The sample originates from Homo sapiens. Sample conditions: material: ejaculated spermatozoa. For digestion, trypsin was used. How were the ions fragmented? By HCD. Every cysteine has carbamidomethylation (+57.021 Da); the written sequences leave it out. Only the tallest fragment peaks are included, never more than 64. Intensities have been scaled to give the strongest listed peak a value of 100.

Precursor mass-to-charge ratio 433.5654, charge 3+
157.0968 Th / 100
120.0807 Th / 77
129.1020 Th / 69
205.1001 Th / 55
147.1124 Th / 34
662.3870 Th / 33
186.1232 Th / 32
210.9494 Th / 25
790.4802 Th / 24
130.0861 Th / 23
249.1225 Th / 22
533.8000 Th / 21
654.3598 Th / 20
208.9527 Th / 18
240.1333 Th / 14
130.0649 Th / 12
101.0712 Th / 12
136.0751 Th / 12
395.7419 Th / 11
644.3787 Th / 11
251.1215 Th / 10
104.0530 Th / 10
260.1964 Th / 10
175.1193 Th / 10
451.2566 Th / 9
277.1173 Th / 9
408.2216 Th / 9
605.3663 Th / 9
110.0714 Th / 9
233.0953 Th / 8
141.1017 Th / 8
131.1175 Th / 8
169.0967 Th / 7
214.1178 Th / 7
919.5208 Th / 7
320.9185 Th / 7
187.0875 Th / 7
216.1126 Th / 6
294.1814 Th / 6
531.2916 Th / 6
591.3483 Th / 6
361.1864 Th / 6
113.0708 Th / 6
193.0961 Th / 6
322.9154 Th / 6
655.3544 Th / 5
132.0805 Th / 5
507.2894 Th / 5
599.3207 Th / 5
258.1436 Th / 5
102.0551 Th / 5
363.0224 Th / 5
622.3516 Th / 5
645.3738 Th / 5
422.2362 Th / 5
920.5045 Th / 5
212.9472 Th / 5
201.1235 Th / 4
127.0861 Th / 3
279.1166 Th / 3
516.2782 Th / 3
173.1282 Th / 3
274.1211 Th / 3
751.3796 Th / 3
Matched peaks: 102.06 is imm(E), 104.05 is imm(M), 120.08 is imm(F), 129.10 is y1-H2O, 130.09 is y1-NH3, 147.11 is y1, 205.10 is a2, 233.10 is b2, 260.20 is y2, 294.18 is y5-H2O^2+, 395.74 is y7^2+, 451.26 is y8-H2O^2+, 533.80 is y9^2+, 599.32 is y10^2+, 605.37 is y5, 644.38 is y6-H2O, 662.39 is y6, 790.48 is y7, 919.52 is y8
Candidate peptides:
1) TMFEKGPTFIK, 0.99
Modified residues: none
Error: +0.3 ppm
Matched intensity: 48%
From protein: Sperm-associated antigen 17 (SPAG17, Q6Q759)